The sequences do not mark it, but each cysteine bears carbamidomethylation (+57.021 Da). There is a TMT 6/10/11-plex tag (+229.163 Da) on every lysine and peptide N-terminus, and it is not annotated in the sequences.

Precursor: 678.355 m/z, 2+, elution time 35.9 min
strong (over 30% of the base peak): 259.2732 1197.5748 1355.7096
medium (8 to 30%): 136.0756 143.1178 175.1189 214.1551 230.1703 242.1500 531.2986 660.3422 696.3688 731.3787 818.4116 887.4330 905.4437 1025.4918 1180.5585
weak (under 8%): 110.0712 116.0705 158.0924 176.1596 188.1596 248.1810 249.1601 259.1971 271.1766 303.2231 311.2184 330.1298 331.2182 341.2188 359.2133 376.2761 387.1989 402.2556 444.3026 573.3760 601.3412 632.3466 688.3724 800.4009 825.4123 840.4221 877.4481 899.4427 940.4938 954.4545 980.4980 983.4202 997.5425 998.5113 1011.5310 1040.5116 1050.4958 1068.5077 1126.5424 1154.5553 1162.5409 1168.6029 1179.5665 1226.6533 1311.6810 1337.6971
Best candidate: TAEEASSYIR
Conf.: 99%
Molecular formula: C55[13C]4H95N14[15N]O21
Monoisotopic mass: 1354.6931 Da
Matched intensity: 48%
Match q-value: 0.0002
Source protein: Lactate utilization protein B (lutB, O07021)
Position in protein: 89-98
Neutral mass: 1354.695 Da
Interpreted peaks: 1355.7096 is precursor, 230.1703 is whole tag, 175.1189 is y1, 660.3422 is b4, 905.4437 is b7, 887.4330 is b7-H2O, 136.0756 is immonium Y, 531.2986 is b3, 1025.4918 is y9, 696.3688 is y6, 818.4116 is b6, 731.3787 is b5, 331.2182 is b1, 825.4123 is y7, 800.4009 is b6-H2O, 1040.5116 is a8, 1050.4958 is b8-H2O, 1068.5077 is b8, 877.4481 is a7, 402.2556 is b2, 271.1766 is y2-NH3, 303.2231 is a1, 954.4545 is y8, 158.0924 is y1-NH3, 632.3466 is a4, 330.1298 is int(AEE)

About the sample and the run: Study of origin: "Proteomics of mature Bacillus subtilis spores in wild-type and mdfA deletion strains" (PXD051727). Organism of origin: Bacillus subtilis PY79. Conditions of this sample: strain: PY79; material: mature spores; extract: high pH reversed-phase peptide fraction; fraction: 2. The proteins had been digested by trypsin. The measurements were made on Orbitrap Fusion.